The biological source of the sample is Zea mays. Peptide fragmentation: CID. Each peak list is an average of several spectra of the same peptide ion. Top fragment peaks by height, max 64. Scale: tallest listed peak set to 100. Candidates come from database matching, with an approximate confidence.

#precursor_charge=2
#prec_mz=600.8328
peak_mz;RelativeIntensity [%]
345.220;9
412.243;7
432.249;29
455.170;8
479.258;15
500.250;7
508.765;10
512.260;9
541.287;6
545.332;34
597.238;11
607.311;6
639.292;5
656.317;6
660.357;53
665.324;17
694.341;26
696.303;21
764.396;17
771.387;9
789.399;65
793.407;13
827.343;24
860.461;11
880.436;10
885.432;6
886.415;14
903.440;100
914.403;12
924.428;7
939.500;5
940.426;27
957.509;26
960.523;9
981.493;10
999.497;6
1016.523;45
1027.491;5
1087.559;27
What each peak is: 345.220 -> y3 +IGR, 432.249 -> y4 +S, 545.332 -> y5 +L, 660.357 -> y6 +D, 789.399 -> y7 +E, 903.440 -> y8 +N, 1016.523 -> y9 +L, 508.765 -> y9^2+, 1087.559 -> y10 +A, 541.287 -> b5, 656.317 -> b6 +D, 771.387 -> y7-H2O, 885.432 -> y8-H2O, 886.415 -> y8-NH3, 999.497 -> y9-NH3, 500.250 -> y9-NH3^2+, 639.292 -> b6-NH3
Candidate sequences:
#1 LALNEDLSIGR - 99%
Modified residues: none | Chemical formula: C51H89N15O18 | Calculated mass: 1199.6510 Da | Explained intensity: 59% | Backbone bonds with an ion: 8 of 10